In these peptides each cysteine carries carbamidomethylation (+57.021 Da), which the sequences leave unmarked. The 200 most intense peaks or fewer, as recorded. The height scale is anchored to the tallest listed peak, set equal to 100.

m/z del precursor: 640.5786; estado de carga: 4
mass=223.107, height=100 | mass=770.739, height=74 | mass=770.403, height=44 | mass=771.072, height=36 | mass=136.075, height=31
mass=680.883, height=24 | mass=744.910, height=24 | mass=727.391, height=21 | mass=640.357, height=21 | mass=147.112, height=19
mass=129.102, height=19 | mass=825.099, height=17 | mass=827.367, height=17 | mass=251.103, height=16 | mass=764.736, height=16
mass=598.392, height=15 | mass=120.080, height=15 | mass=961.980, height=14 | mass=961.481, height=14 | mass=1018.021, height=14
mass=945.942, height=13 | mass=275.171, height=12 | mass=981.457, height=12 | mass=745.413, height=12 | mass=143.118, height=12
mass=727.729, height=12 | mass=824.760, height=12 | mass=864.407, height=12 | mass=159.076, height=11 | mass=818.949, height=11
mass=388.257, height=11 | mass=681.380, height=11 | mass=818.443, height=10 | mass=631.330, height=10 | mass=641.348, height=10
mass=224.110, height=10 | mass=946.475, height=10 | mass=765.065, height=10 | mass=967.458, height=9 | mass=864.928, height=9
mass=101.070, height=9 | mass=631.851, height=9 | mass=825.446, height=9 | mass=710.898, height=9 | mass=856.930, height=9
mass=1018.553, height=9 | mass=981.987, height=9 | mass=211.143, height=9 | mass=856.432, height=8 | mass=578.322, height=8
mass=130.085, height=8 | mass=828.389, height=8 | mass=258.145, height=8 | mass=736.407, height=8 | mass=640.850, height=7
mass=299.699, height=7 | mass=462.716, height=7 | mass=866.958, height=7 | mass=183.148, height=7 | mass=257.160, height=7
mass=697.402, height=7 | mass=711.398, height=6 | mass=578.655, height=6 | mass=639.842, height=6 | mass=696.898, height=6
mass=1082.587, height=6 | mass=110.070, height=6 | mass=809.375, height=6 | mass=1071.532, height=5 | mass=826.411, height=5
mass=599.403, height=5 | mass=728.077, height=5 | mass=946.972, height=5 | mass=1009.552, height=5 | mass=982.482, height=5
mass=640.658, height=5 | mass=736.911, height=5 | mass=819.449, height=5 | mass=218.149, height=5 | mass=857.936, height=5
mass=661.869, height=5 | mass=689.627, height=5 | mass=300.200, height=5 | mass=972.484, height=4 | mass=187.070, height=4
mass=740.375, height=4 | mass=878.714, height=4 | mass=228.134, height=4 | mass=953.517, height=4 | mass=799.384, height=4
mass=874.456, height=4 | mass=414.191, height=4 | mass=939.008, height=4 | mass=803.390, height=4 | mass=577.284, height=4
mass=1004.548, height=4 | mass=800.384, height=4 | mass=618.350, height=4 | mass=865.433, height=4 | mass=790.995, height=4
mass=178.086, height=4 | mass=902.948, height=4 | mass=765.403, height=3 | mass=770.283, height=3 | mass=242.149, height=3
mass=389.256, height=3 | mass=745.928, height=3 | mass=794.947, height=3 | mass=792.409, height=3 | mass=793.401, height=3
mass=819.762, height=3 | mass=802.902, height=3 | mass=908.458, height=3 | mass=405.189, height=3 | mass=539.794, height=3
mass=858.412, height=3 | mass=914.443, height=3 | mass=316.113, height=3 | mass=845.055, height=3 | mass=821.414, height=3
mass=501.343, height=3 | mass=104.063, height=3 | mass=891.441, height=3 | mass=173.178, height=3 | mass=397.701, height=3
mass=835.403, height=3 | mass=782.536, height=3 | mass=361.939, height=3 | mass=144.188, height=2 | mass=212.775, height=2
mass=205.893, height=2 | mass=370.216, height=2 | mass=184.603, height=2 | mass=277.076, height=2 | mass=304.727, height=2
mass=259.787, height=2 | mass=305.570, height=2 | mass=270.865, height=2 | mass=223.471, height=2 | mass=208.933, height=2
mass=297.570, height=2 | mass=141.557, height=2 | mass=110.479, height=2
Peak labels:
- 147.112: y1
- 275.171: y2
- 388.257: y3
- 501.343: y4
- 598.392: y5
- 299.699: y5(2+)
- 1004.548: y9
- 680.883: y12(2+)
- 744.910: y13(2+)
- 818.443: y14(2+)
- 866.958: y15(2+)
- 578.322: y15(3+)
- 939.008: y17(2+)
- 727.391: y19(3+)
- 770.403: y20(3+)
- 824.760: y21(3+)
- 251.103: b2
- 827.367: b7
- 414.191: b7(2+)
- 462.716: b8(2+)
- 864.407: b15(2+)
- 945.942: b16(2+)
- 981.457: b17(2+)
- 129.102: y1-H2O
- 130.085: y1-NH3
- 257.160: y2-H2O
- 258.145: y2-NH3
- 736.407: y13-NH3(2+)
- 405.189: b7-H2O(2+)
- 223.107: a2
- 183.148: internal PI-CO
- 211.143: internal PI
- 228.134: internal QV
- 242.149: internal LQ
- 101.070: Imm-Q
- 120.080: Imm-F
- 136.075: Imm-Y
- 224.110: a2 M+1
- 300.200: y5(2+) M+1
- 389.256: y3 M+1
- 578.655: y15(3+) M+1
- 681.380: y12(2+) M+1
- 727.729: y19(3+) M+1
- 736.911: y13-NH3(2+) M+1
- 745.413: y13(2+) M+1
- 770.739: y20(3+) M+1
- 771.072: y20(3+) M+2
- 818.949: y14(2+) M+1
- 819.449: y14(2+) M+2
- 825.099: y21(3+) M+1
Plausible peptides: {"SYEFRGSPFQVTRGDYAPILQK": "99%"}
Modifications: none; Elemental formula: C117H175N31O34; Share of listed intensity explained: 60%; Bond coverage: 16 of 21; Source protein: Dipeptidyl peptidase 3 (DPP3, Q9NY33); Organism: Homo sapiens; Measured neutral mass: 2558.285 Da

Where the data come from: The sample analysed here came from Homo sapiens. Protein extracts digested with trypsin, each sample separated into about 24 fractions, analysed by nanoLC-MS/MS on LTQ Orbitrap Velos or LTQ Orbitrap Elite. Protease for the digest: trypsin. The data were collected using HCD fragmentation.